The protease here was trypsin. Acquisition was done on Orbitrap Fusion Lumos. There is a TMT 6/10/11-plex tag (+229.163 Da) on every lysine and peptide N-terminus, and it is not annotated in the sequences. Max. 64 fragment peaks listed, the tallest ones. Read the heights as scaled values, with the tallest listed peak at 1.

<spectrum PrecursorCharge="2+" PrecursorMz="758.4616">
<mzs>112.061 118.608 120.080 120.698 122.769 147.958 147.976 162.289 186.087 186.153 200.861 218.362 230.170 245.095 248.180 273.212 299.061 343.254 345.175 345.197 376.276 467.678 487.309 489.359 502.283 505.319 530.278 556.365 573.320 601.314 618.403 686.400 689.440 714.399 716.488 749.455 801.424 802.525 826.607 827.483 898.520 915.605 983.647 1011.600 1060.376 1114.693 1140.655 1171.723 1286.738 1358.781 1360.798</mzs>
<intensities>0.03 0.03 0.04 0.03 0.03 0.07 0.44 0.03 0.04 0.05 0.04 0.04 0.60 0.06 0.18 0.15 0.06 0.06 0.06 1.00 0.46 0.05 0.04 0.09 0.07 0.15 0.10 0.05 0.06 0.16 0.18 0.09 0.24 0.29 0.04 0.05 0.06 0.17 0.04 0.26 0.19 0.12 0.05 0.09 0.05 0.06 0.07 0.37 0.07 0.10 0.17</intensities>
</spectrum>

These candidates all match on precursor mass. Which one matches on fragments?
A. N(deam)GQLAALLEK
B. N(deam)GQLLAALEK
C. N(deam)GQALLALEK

C
Matched b and y ions by option: 12 for A, 12 for B and 15 for C.

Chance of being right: 99%
Fragment ions:
internal GQ	186.09
tag ion	230.17
b1	345.20
y1	376.28
y2-H2O	487.31
a3	502.28
y2	505.32
b3	530.28
a4	573.32
b4	601.31
y3	618.40
a5	686.40
y4	689.44
b5	714.40
precursor-H2O++	749.46
y5	802.53
b6	827.48
b7	898.52
y6	915.61
b8	1011.60
b9	1140.66
y9	1171.72